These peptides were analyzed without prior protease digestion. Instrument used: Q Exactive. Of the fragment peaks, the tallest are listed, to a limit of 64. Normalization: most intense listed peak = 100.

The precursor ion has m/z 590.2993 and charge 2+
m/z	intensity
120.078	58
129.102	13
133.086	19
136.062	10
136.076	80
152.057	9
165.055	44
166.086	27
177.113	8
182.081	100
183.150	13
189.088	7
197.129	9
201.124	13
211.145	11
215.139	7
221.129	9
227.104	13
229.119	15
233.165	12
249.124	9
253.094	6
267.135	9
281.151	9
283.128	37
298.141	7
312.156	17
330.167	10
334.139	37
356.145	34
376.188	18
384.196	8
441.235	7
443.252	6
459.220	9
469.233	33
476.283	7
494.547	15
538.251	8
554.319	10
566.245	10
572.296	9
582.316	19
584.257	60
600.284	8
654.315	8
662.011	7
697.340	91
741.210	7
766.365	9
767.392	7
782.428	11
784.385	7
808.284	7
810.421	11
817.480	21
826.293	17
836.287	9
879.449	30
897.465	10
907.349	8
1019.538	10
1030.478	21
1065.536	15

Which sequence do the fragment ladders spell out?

Precursor: m/z 590.2993; charge: 2+; neutral mass: 1178.584 Da.

b ladder from the N-terminus, baseline proton = 1.007:
b2 211.145: +210.138 = possibly L/I + P (order not shown)
b4 469.233: +258.088 = a mass that would fit E + E
b5 582.316: +113.083 = L/I
b6 697.340: +115.024 = D
b7 810.421: +113.081 = L/I
b8 897.465: +87.044 = S
The last b ion falls 264.12 short of MH+ minus water, which corresponds to possibly T + Y (order not shown)

Combined: <210.138><258.088>LDLS<264.12>. These steps give only the mass of each gap. Each L may be isoleucine.

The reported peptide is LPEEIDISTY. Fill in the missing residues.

210.138: LP, 210.137 by calculation
258.088: EE, 258.085 by calculation
264.12: TY, 264.111 by calculation
Total: 1178.571 Da calculated, 1178.584 Da from the precursor.

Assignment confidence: near certain
Annotated peaks:
y1 +Y 182.081
y2 +T 283.128
b2 +LP 211.145
b4 +EE 469.233
b5 +I 582.316
b6 +D 697.340
b7 +I 810.421
b8 +S 897.465
b8-H2O 879.449
a2 183.150
a4 441.235
a5 554.319
a7 782.428
internal PEE 356.145
internal PEEID 584.257
imm Y 136.076